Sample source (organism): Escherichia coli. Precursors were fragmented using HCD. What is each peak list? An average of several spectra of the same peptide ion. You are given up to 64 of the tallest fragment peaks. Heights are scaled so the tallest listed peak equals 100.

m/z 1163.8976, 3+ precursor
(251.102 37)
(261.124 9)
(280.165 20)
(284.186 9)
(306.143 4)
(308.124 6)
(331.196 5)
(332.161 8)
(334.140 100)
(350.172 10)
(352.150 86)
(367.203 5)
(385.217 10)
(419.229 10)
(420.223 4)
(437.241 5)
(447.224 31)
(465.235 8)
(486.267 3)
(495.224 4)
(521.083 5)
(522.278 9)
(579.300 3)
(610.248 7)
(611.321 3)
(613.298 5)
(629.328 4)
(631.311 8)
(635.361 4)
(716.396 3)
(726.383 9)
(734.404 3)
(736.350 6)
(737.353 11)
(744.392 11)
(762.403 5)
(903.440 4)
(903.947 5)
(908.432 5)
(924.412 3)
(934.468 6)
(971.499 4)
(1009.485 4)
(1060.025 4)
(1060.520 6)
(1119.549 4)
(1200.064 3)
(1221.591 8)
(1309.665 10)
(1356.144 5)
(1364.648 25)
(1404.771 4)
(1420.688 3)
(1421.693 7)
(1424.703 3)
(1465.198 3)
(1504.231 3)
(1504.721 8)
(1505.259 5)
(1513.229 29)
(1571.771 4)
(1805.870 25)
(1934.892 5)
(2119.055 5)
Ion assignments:
mz,ion
385.217,y3+ +HTK
522.278,y4+ +H
635.361,y5+ +I
1309.665,y10+
1424.703,y11+ +D
1571.771,y12+ +F
1805.870,y14+ +PH
903.440,y14++
1934.892,y15+ +E
2119.055,y17+ +AL
1060.025,y17++
1364.648,y22++
1513.229,y25++ +PSL
251.102,b2+ +SY
352.150,b3+ +T
465.235,b4+ +L
762.403,b7+ +PSL
367.203,y3-H2O+
1356.144,y22-NH3++
1504.231,y25-H2O++
1504.721,y25-NH3++
334.140,b3-H2O+
447.224,b4-H2O+
631.311,b6-H2O+
744.392,b7-H2O+
437.241,a4+
734.404,a7+
261.124,int. PY
332.161,int. PYA
495.224,int. PYAY
610.248,int. PYAYD
629.328,int. PSLPYA
903.947,y14++ iso1
1060.520,y17++ iso1
Sequence: SYTLPSLPYAYDALEPHFDKQT[Carbamidomethyl]MEIHHTK
Estimated probability: 0.90
Formula: C159H233N39O48S | Calculated monoisotopic mass: 3488.6711 Da | Intensity explained: 74% | Bond coverage: 13 of 28 | From protein: Superoxide dismutase [Mn] (sodA, P00448)